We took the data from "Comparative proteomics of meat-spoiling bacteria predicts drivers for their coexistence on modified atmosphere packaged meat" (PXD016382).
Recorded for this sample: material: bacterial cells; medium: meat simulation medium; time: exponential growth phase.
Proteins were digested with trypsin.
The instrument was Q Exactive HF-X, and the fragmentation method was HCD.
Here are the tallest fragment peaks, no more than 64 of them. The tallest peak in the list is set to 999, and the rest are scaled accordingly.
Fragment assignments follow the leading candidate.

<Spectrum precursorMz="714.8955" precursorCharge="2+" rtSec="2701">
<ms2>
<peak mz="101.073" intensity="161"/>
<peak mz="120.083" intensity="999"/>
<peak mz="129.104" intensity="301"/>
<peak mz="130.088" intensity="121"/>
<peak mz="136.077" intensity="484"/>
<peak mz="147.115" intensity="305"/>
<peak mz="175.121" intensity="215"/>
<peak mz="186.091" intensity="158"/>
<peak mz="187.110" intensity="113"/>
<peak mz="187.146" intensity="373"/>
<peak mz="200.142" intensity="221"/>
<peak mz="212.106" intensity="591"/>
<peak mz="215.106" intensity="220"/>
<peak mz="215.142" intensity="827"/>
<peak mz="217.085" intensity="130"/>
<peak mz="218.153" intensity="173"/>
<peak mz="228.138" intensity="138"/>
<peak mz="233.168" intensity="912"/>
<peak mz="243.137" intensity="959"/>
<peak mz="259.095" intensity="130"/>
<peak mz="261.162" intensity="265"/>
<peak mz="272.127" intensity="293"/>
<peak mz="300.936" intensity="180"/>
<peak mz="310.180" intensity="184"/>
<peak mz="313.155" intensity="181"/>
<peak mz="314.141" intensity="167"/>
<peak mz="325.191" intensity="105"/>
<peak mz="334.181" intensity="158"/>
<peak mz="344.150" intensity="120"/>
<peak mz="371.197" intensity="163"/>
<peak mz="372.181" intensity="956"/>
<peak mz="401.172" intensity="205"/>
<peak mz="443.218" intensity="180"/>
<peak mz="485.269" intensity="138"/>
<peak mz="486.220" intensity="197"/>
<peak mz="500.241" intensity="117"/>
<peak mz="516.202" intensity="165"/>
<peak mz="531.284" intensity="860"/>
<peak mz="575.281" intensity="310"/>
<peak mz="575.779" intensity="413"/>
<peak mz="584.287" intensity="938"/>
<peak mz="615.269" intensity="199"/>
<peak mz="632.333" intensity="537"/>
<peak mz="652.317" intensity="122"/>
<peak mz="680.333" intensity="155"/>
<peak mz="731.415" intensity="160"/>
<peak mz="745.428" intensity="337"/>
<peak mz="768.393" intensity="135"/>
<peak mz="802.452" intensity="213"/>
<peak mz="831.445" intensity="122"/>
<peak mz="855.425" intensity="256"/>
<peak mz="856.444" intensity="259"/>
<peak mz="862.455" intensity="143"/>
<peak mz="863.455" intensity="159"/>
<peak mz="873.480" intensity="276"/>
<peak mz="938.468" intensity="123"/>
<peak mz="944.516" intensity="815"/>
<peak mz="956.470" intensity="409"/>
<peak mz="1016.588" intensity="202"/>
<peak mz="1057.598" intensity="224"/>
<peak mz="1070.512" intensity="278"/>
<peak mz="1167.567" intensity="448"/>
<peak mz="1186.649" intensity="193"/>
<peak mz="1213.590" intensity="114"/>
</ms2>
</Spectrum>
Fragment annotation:
- 147.115: y1
- 218.153: y2
- 531.284: y5
- 632.333: y6
- 873.480: y8
- 944.516: y9
- 1057.598: y10
- 1186.649: y11
- 243.137: b2
- 372.181: b3
- 485.269: b4
- 129.104: y1-18
- 130.088: y1-17
- 200.142: y2-18
- 856.444: y8-17
- 215.142: a2
- 314.141: int. PTD
- 443.218: int. EEIA
- 101.073: immonium Q
Match: LEEIAQLTPTDAK (99%)
Modified residues: none
Formula: C62H105N15O23
Matched intensity: 39%
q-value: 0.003
Precursor neutral mass: 1427.776 Da
Likely also present: FLPNTSTEDIYK (2+), giving b2 261.162, y2 310.180, y6 768.393, y7 855.425, y8 956.470, y9 1070.512, y10 1167.567